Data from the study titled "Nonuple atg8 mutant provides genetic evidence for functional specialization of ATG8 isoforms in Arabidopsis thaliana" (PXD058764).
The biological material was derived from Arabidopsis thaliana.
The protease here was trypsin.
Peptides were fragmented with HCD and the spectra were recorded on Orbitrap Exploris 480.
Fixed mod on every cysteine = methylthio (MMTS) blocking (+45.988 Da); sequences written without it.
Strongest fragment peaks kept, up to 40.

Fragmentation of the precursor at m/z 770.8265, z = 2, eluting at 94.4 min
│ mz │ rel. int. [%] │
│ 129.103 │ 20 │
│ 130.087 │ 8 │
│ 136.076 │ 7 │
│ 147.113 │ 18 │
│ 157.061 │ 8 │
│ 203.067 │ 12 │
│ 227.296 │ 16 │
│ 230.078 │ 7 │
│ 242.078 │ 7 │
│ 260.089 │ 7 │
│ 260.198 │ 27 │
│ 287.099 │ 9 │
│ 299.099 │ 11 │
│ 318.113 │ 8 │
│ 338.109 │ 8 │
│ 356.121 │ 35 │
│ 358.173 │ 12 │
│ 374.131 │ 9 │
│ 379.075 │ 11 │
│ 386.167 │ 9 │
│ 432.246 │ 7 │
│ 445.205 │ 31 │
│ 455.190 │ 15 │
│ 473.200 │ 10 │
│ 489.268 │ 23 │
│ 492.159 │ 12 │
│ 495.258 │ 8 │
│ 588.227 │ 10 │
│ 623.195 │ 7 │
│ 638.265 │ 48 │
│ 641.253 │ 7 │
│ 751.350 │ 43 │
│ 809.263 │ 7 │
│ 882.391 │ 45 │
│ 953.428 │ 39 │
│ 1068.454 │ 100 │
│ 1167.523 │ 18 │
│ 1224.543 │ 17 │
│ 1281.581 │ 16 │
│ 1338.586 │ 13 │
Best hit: SN[Deamidated]GGGVDAMLCGGDIK
Reliability: probable
Modifications: deamidation on N2; Elemental formula: C60H101N17O24S3; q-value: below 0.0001; Order not fixed by the main ion series: S1-N2, G13-D14
Fragment ions: 129.103 = y1-H2O, 130.087 = y1-NH3, 147.113 = y1, 203.067 = b2, 230.078 = internal N[Deamidated]GG, 242.078 = b3-H2O, 260.089 = b3, 260.198 = y2, 287.099 = internal N[Deamidated]GGG, 299.099 = b4-H2O, 318.113 = internal DAM, 356.121 = b5-H2O, 374.131 = b5, 379.075 = internal CGGD, 432.246 = y4, 445.205 = a6, 455.190 = b6-H2O, 473.200 = b6, 489.268 = y5, 588.227 = b7, 638.265 = y6, 641.253 = b8-H2O, 751.350 = y7, 882.391 = y8, 953.428 = y9, 1068.454 = y10, 1167.523 = y11, 1224.543 = y12, 1338.586 = y14